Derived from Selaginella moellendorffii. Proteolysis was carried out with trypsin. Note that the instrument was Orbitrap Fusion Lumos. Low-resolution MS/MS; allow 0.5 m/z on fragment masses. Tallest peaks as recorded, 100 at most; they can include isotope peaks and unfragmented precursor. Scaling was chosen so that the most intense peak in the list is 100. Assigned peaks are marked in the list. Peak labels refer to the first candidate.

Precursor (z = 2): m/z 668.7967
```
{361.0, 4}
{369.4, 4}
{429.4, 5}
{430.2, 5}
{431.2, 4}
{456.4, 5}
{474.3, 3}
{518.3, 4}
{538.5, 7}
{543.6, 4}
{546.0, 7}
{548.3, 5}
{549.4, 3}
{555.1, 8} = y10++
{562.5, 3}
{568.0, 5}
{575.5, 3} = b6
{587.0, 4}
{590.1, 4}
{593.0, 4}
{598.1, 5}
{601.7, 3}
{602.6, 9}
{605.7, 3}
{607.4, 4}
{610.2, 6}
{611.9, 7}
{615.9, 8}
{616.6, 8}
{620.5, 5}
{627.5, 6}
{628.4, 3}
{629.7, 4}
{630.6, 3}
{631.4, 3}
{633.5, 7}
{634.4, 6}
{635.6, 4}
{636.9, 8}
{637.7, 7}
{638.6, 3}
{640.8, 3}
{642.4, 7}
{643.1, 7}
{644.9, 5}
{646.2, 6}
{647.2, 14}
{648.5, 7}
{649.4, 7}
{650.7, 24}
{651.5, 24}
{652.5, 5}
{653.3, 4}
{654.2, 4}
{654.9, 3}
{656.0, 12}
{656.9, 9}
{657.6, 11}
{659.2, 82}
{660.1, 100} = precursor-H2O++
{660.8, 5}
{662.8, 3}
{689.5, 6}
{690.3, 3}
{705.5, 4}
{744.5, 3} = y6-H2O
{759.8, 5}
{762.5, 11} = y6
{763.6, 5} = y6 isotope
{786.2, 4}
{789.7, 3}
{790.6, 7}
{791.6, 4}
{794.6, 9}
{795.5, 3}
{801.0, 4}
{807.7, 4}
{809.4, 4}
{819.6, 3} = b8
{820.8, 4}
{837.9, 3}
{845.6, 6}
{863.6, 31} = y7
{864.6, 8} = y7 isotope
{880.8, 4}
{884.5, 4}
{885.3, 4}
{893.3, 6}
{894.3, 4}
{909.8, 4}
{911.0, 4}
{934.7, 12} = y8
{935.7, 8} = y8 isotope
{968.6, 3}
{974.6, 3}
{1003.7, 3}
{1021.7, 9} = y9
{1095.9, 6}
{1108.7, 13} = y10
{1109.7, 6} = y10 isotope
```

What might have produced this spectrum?
LDSSATDEDLDR
Certainty: 99%